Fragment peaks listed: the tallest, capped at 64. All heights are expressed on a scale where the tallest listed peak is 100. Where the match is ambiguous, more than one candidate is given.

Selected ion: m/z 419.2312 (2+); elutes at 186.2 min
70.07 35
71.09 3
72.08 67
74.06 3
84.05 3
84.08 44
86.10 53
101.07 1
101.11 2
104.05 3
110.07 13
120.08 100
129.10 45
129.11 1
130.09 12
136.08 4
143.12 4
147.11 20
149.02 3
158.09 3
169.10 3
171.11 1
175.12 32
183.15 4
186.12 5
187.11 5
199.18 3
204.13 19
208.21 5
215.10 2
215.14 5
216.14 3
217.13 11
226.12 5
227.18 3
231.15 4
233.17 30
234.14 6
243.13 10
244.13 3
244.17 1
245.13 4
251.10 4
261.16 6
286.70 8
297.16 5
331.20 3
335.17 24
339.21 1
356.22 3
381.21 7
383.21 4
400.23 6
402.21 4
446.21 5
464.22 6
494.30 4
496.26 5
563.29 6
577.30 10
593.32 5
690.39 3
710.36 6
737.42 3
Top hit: FLLEMGK
Match confidence: 99%
Other candidates: none in contention
Calculated mass: 836.4466 Da
Mass error: +1.5 ppm
Explained intensity: 59%
From protein: Major facilitator superfamily (MFS) profile domain-containing protein (SV2B, A0ABI7WP21)
Location: 303-309
Protein's organism: Felis catus
Observed mass: 836.448 Da
Order not shown by the fragments: none
Peak labels:
m/z 84.05: Imm-E-H2O
m/z 84.08: Imm-K-NH3
m/z 86.10: Imm-L/I
m/z 101.11: Imm-K
m/z 104.05: Imm-M
m/z 120.08: Imm-F
m/z 129.10: y1-H2O
m/z 130.09: y1-NH3
m/z 147.11: y1
m/z 186.12: y2-H2O
m/z 187.11: y2-NH3
m/z 199.18: LL-CO internal
m/z 204.13: y2
m/z 215.14: LE-CO internal
m/z 227.18: LL internal
m/z 233.17: a2
m/z 243.13: LE internal
m/z 261.16: b2
m/z 335.17: y3
m/z 356.22: LLE internal
m/z 446.21: y4-H2O
m/z 464.22: y4
m/z 577.30: y5
m/z 690.39: y6

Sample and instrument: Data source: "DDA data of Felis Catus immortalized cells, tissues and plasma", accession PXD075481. In terms of species, the sample is from Felis catus. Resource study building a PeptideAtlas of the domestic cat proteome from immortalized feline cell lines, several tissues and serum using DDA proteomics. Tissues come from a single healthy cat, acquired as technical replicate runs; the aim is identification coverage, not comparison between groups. Conditions of this sample: material: brain tissue; health: healthy. The proteins had been digested by trypsin. For these measurements the instrument was Q Exactive HF and fragmentation was done by HCD.